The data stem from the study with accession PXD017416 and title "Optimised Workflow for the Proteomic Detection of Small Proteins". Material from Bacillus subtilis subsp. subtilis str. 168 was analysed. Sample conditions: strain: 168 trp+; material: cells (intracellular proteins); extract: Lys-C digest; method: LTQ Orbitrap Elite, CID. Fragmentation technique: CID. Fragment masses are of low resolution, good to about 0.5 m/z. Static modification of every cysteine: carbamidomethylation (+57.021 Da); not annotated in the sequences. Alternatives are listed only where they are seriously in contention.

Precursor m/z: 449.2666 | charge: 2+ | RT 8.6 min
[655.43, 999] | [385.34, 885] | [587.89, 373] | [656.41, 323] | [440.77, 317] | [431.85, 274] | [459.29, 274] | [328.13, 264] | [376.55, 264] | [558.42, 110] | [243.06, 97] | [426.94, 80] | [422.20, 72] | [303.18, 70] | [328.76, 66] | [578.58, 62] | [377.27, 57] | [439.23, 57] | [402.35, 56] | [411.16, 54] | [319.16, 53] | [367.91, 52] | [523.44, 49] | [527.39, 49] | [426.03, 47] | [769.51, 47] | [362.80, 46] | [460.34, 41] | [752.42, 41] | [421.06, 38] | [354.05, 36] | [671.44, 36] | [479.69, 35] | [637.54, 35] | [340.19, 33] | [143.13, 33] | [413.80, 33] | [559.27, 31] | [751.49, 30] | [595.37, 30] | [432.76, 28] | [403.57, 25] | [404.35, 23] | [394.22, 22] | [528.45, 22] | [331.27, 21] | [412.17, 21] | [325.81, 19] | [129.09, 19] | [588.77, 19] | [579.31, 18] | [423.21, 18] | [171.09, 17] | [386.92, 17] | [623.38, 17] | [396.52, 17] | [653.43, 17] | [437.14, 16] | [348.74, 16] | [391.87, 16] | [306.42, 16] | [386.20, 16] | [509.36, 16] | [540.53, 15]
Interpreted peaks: 303.18 = y2, 402.35 = y3, 459.29 = y4, 558.42 = y5, 655.43 = y6, 328.13 = y6^2, 769.51 = y7, 385.34 = y7^2, 243.06 = b3, 340.19 = b4, 439.23 = b5, 595.37 = b7, 752.42 = y7-NH3, 422.20 = b5-NH3, 423.21 = b5-NH3 iso1, 460.34 = y4 iso1, 559.27 = y5 iso1, 656.41 = y6 iso1
ID: GANPVGVRK
Confidence: 99%
Lower-ranked matches: none close
Elemental formula: C38H68N14O11 | Theoretical neutral mass: 896.5192 Da | Bond coverage: 6 of 8 | Observed mass: 896.519 Da | Cleavage: one end was not made by the enzyme | Order taken from the database: G1-A2, R8-K9